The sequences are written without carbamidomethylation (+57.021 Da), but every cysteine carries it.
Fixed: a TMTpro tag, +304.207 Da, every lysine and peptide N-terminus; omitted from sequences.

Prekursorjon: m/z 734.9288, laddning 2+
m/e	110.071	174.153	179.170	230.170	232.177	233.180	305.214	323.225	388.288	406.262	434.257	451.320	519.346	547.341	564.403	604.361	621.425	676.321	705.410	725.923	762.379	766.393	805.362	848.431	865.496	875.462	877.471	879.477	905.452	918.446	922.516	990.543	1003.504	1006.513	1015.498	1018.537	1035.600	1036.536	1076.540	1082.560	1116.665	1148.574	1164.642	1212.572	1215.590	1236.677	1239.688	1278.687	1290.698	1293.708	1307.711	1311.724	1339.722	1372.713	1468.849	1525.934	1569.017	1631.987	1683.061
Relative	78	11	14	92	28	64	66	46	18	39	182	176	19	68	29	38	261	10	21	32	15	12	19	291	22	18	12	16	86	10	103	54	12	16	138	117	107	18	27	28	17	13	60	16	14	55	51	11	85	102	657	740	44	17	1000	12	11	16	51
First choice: ELGEDGLK, probability 0.99
Elemental formula: C52[13C]14H111N11[15N]4O21
Calculated monoisotopic mass: 1467.8430 Da
Intensity explained: 50%
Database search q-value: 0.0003
Protein: Aldehyde dehydrogenase X, mitochondrial (Aldh1b1, Q66HF8)
Location: 495-502
Taxon: Rattus norvegicus
Precursor neutral mass: 1467.843 Da
Stretches of unproven order: E4-D5
Ions assigned:
451.32 → y1
564.40 → y2
621.43 → y3
865.50 → y5
922.52 → y6
1035.60 → y7
434.26 → b1
547.34 → b2
604.36 → b3
848.43 → b5
905.45 → b6
1018.54 → b7
406.26 → a1
519.35 → a2
990.54 → a7
725.92 → p-H2O++
1468.85 → p
305.21 → cleaved tag

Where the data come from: The analysed material came from Rattus norvegicus. The sample: material: hippocampus; time: aged (70 weeks old at start); tmt mix: ethanol gavage and water gavage rats; fraction: 17. The digestion used trypsin. Spectra were acquired on Q Exactive HF.